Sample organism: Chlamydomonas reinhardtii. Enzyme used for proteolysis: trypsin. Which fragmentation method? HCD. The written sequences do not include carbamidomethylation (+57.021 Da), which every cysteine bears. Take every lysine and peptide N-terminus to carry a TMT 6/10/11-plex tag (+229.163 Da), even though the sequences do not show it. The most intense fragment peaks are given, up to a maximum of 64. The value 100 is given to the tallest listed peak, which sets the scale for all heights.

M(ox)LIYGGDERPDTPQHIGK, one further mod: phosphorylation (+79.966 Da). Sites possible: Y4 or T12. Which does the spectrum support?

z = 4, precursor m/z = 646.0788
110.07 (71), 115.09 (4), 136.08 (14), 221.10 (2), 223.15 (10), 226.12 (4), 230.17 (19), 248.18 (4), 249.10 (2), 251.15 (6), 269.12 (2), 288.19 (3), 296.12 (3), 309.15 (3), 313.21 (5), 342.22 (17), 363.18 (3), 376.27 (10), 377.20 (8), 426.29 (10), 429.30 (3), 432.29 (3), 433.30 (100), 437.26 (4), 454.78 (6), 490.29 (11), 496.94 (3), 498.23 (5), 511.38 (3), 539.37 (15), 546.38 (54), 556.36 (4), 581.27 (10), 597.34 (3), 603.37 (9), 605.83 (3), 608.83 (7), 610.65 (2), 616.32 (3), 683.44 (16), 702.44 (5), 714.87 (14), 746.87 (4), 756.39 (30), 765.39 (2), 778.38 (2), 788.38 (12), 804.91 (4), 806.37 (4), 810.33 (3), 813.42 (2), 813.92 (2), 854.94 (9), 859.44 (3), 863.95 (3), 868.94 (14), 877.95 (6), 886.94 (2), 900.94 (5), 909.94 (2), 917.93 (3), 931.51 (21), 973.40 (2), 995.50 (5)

It is T12, and not Y4, that fits b11++ at 746.87 and b7 at 995.50. site: T12 | peptide: M(ox)LIYGGDERPDT(ph)PQHIGK.

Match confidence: confident, 99%
Ion assignments: {"imm(H)": 110.07, "imm(Y)": 136.08, "HI-CO internal": 223.15, "PQ internal": 226.12, "intact tag": 230.17, "HI internal": 251.15, "y4++": 342.22, "PQH internal": 363.18, "y1": 376.27, "b1": 377.20, "b2-CH4SO": 426.29, "y2": 433.30, "y6++": 454.78, "b2": 490.29, "DERP internal": 498.23, "b3-CH4SO": 539.37, "y3": 546.38, "b3": 603.37, "y4": 683.44, "b4-CH4SO": 702.44, "b11++": 746.87, "b12-H3PO4++": 788.38, "y14-H3PO4++": 859.44, "b14-H3PO4++": 900.94, "b7-CH4SO": 931.51, "b7": 995.50}